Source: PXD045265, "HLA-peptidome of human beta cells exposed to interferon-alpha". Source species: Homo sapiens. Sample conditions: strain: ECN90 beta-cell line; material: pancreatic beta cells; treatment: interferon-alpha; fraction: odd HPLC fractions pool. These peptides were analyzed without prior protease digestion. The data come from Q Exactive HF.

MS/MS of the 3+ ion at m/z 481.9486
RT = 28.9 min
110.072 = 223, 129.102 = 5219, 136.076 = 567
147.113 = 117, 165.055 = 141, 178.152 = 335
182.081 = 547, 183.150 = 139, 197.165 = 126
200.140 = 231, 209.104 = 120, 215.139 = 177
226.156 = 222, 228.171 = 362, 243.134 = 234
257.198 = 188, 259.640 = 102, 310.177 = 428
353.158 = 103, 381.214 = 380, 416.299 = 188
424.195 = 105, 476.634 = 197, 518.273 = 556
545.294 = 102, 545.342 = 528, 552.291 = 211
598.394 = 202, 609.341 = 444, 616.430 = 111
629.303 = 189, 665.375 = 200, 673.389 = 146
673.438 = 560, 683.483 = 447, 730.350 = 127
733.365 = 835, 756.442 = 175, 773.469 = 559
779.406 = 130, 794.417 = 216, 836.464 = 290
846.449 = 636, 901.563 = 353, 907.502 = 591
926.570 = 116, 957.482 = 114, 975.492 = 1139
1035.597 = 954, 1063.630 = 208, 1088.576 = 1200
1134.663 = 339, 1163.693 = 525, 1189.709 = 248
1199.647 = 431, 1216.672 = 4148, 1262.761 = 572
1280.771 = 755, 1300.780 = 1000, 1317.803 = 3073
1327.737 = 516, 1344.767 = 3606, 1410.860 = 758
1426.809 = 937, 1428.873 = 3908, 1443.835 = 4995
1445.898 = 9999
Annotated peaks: 182.081 is y_1; 310.177 is y_2; 381.214 is y_3; 518.273 is y_4; 259.640 is y_4++; 733.365 is y_6; 846.449 is y_7; 975.492 is y_8; 1088.576 is y_9; 1216.672 is y_10; 1344.767 is y_11; 228.171 is b_2; 598.394 is b_5; 926.570 is b_8; 1063.630 is b_9; 1134.663 is b_10; 1262.761 is b_11; 629.303 is y_5-NH3; 957.482 is y_8-H2O; 1199.647 is y_10-NH3; 1327.737 is y_11-NH3; 1443.835 is precursor; 353.158 is SQH internal; 424.195 is SQHA internal; 110.072 is H immonium; 136.076 is Y immonium
Candidate sequences:
#1 VKKIEISQHAKY, near certain, 99%
Calculated mass: 1442.8245 Da
Precursor error: -0.4 ppm
Share of listed intensity explained: 39%
Bonds covered: 10 of 11
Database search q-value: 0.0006
From protein: Large ribosomal subunit protein eL43 (RPL37A, P61513)
Order not fixed by the main ion series: S7-Q8
Another precursor seems to contribute: KLRFVEKEIRK/3 at m/z 482.64, with 147.113 is y_1; 416.299 is y_3; 545.342 is y_4; 673.438 is y_5; 773.469 is b_6; 901.563 is b_7; 1317.803 is y_10